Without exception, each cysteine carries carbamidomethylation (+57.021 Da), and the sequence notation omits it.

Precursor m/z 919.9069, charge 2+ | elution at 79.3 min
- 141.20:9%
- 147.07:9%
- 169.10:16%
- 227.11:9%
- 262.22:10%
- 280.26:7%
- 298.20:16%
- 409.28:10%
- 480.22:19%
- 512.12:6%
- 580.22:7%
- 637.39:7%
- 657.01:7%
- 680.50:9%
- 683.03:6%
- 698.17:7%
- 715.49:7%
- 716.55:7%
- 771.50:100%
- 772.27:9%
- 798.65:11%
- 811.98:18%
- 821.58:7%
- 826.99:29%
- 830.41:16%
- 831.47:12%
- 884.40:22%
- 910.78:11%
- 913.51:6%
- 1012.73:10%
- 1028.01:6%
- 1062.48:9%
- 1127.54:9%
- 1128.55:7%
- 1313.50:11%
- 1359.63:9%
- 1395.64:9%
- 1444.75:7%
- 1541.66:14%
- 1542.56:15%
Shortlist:
* APEPMGEHYFAEAFDK | 0.99
Modifications: none; Elemental formula: C84H115N19O26S; Monoisotopic mass: 1837.7981 Da; Error: +0.6 ppm; Protein's organism: Danio rerio; Observed mass: 1837.799 Da
Fragment matches:
| m/z | ion |
|---|---|
| 147.07 | y1+ +K |
| 262.22 | y2+ +D |
| 409.28 | y3+ +F |
| 480.22 | y4+ +A |
| 1127.54 | y9+ |
| 1313.50 | y11+ +GE |
| 1444.75 | y12+ +M |
| 1541.66 | y13+ +P |
| 771.50 | y13++ |
| 884.40 | y15++ +PE |
| 169.10 | b2+ +AP |
| 298.20 | b3+ +E |
| 580.22 | b10++ |
| 1359.63 | b12+ +AE |
| 826.99 | y14-H2O++ |
| 280.26 | b3-H2O+ |
| 141.20 | a2+ |
| 680.50 | y6+ or b12++ |
| 910.78 | precursor-H2O++ |
| 1128.55 | y9+ M+1 |
| 1542.56 | y13+ M+1 |

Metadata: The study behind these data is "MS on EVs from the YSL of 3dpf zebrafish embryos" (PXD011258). Taxonomy: Danio rerio. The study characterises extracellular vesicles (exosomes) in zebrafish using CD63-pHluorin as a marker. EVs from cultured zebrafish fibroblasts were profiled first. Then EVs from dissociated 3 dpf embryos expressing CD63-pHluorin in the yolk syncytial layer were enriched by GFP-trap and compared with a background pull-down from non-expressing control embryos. Digestion was done with trypsin. Fragment spectra were generated by HCD and measured on LTQ Orbitrap. Expect fragment mass errors of up to 0.5 m/z.